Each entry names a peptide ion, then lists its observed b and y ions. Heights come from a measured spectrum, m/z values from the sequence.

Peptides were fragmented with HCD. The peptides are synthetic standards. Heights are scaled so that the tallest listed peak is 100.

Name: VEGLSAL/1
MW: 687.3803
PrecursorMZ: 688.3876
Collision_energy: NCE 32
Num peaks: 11
132.10 4 y1+
203.14 7 y2+
229.12 39 b2+
286.14 100 b3+
290.17 9 y3+
399.22 7 b4+
403.26 1 y4+
460.28 2 y5+
486.26 4 b5+
557.29 5 b6+
589.32 2 y6+

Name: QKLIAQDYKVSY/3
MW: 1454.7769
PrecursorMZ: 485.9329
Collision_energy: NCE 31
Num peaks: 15
182.08 100 y1+
257.16 9 b2+
269.11 82 y2+
277.69 9 b5++
330.17 9 y5++
368.18 9 y3+
370.24 38 b3+
483.33 23 b4+
496.28 49 y4+
554.37 34 b5+
659.34 59 y5+
774.37 68 y6+
902.43 7 y7+
960.51 9 b8+
973.46 7 y8+

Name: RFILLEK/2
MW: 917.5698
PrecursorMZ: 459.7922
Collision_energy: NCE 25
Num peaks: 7
147.11 46 y1+
276.16 21 y2+
389.24 8 y3+
417.26 8 b3+
530.34 38 b4+
643.43 71 b5+
772.47 100 b6+

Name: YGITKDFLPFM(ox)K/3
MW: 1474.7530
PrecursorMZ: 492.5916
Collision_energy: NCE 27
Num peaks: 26
147.11 2 y1+
221.09 13 b2+
269.64 40 y4++
294.15 12 y2+
326.18 2 y5++
334.18 2 b3+
339.68 1 b6++
399.71 7 y6++
413.21 4 b7++
435.22 3 b4+
441.22 10 y3+
469.75 2 b8++
521.28 5 y8++
538.27 100 y4+
563.32 2 b5+
571.80 13 y9++
628.34 8 y10++
651.35 5 y5+
656.85 38 y11++
678.35 6 b6+
798.42 4 y6+
825.41 40 b7+
913.45 7 y7+
938.50 10 b8+
1041.54 1 y8+
1142.59 1 y9+

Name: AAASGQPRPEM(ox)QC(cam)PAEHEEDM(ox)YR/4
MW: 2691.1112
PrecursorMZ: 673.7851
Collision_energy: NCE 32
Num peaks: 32
143.08 100 b2+
175.12 6 y1+
214.12 23 b3+
301.15 7 b4+
338.18 2 y2+
358.17 2 b5+
485.22 11 y3+
486.23 5 b6+
498.20 24 y7++
562.72 5 y8++
600.24 7 y4+
646.76 36 y10++
651.92 1 y15+++
726.78 6 y11++
729.29 12 y5+
736.30 73 y17+++
736.64 83 b20+++
778.99 7 y18+++
790.81 1 y12++
798.00 37 y19+++
827.01 62 y20+++
850.69 70 y21+++
858.33 21 y6+
864.33 2 y13++
874.37 9 y22+++
977.37 5 y15++
995.39 21 y7+
1103.95 6 y17++
1104.46 6 b20++
1124.43 9 y8+
1196.49 3 y19++
1292.52 17 y10+

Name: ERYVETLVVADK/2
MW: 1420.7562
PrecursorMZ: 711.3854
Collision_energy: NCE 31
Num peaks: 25
147.11 47 y1+
262.14 59 y2+
286.15 9 b2+
333.18 72 y3+
389.69 4 b6++
432.25 56 y4+
446.23 19 b7++
449.21 2 b3+
495.77 18 b8++
531.31 12 y5+
545.30 4 b9++
548.28 3 b4+
644.40 2 y6+
646.86 28 y11++
677.33 11 b5+
745.45 8 y7+
778.37 22 b6+
874.49 8 y8+
891.46 62 b7+
973.56 4 y9+
990.53 100 b8+
1089.59 51 b9+
1136.62 8 y10+
1160.63 33 b10+
1275.66 45 b11+

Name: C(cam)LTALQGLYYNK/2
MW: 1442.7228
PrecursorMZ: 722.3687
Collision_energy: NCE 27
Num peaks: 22
147.11 9 y1+
261.16 26 y2+
274.12 69 b2+
375.17 53 b3+
424.22 30 y3+
443.23 2 y7++
446.21 21 b4+
499.77 2 y8++
559.29 16 b5+
585.81 1 y10++
587.28 34 y4+
687.35 5 b6+
700.37 8 y5+
744.37 3 b7+
757.39 62 y6+
857.45 4 b8+
885.45 49 y7+
998.53 50 y8+
1020.52 3 b9+
1069.57 43 y9+
1170.62 100 y10+
1283.70 3 y11+